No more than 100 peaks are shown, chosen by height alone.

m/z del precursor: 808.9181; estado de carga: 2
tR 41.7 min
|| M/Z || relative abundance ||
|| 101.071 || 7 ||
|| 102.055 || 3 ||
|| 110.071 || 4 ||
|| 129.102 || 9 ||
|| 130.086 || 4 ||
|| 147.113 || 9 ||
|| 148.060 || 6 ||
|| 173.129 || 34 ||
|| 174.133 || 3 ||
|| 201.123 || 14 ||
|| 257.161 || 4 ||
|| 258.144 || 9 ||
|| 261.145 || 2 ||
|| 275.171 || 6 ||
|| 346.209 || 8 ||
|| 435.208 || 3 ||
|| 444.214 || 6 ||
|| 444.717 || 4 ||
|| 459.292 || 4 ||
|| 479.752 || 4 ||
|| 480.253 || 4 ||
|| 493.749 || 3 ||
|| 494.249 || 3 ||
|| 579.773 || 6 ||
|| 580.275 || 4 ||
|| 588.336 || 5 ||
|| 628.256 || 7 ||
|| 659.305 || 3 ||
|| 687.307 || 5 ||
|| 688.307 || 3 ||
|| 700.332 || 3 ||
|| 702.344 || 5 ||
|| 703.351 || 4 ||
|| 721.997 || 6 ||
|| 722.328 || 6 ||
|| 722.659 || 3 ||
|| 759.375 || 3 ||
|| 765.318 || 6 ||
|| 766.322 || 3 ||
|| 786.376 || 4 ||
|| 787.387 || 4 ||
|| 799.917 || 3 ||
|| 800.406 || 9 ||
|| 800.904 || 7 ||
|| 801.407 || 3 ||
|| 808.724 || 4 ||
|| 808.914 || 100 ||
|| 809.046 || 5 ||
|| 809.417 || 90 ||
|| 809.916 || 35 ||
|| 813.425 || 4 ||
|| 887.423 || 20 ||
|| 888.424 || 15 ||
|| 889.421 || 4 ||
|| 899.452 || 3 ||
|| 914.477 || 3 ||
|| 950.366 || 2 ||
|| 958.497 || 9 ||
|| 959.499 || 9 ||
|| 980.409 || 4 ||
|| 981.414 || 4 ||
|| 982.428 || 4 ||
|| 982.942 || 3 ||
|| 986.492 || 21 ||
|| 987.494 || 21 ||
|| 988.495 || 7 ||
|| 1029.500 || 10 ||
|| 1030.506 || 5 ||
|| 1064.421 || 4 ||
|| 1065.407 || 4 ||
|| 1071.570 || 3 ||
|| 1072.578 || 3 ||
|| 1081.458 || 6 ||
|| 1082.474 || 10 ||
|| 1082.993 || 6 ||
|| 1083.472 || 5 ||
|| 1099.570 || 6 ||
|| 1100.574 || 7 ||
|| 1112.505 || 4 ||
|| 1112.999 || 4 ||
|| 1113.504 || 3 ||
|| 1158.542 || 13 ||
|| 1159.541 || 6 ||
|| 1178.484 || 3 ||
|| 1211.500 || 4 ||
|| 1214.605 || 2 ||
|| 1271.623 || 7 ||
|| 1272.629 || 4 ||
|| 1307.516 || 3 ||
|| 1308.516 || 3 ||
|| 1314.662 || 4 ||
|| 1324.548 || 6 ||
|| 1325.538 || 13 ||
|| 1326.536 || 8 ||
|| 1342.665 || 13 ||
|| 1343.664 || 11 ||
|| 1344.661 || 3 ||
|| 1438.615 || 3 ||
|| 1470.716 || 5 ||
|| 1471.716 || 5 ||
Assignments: 147.113 [y1], 275.171 [y2], 346.209 [y3], 459.292 [y4], 588.336 [y5], 700.332 [b6], 813.425 [b7], 914.477 [b8], 1029.500 [b9], 1158.542 [b10], 579.773 [b10^2+], 1271.623 [b11], 1342.665 [b12], 1470.716 [b13], 129.102 [y1-18], 130.086 [y1-17], 257.161 [y2-18], 258.144 [y2-17], 1314.662 [a12], 799.917 [precursor-18^2+], 800.406 [precursor-17^2+], 808.914 [precursor^2+], 101.071 [immonium Q], 102.055 [immonium E], 580.275 [b10^2+ isotope], 800.904 [precursor-17^2+ isotope], 801.407 [precursor-17^2+ 2nd isotope], 809.417 [precursor^2+ isotope], 809.916 [precursor^2+ 2nd isotope], 1030.506 [b9 isotope], 1159.541 [b10 isotope], 1272.629 [b11 isotope], 1343.664 [b12 isotope], 1344.661 [b12 2nd isotope], 1471.716 [b13 isotope]
Top candidate: TRANEQLTDELAQK, probability 0.99
PTMs: none | Formula: C66H113N21O26 | Intensity explained: 51% | Bond coverage: 8 of 13 | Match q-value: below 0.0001
Likely co-fragmented peptide: TVETRDGQVINETSQHHDDLE [z=3] - 148.060 [y1], 201.123 [b2], 261.145 [y2], 628.256 [y5], 702.344 [b6], 765.318 [y6], 887.423 [b8], 980.409 [y8], 986.492 [b9], 1081.458 [y9], 1099.570 [b10], 1324.548 [y11]

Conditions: organism=Mus musculus. Sample conditions: strain: C57BL/10J; extract: SDS lysate, MED FASP LysC and trypsin digest. Digested with trypsin. Fragmentation by HCD; spectra measured on Q Exactive HF.